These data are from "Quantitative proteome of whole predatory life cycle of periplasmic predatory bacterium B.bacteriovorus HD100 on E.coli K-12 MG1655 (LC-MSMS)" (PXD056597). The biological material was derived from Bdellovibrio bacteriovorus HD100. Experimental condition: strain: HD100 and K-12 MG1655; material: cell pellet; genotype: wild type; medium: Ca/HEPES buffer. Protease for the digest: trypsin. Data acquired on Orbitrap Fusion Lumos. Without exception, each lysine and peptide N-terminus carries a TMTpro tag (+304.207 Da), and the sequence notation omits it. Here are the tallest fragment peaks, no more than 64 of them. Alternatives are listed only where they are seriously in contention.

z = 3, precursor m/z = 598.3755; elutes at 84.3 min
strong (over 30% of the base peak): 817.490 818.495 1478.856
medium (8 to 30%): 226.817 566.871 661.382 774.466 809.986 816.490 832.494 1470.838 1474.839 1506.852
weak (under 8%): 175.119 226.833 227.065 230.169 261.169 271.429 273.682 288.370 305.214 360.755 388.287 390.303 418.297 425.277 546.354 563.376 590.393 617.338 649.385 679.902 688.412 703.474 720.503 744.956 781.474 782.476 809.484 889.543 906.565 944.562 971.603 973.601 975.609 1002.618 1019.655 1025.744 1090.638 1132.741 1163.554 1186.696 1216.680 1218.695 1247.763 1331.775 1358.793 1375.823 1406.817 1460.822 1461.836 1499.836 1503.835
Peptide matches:
#1 LQDIIGELKR, near certain, 99%
Calculated mass: 1792.1068 Da
Share of listed intensity explained: 27%
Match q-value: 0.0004
Protein's organism: Bdellovibrio bacteriovorus
Precursor neutral mass: 1792.105 Da
Stretches of unproven order: none
Matched peaks: 175.119 y1 | 305.214 cleaved tag | 360.755 y3++ | 390.303 a1 | 418.297 b1 | 425.277 y4++ | 546.354 b2 | 566.871 y7++ | 590.393 y2-NH3 | 661.382 b3 | 679.902 y9-NH3++ | 688.412 y9++ | 703.474 y3-NH3 | 720.503 y3 | 774.466 b4 | 889.543 y5-NH3 | 906.565 y5 | 944.562 b6 | 1002.618 y6-NH3 | 1019.655 y6 | 1132.741 y7 | 1186.696 b8 | 1247.763 y8 | 1358.793 y9-NH3 | 1375.823 y9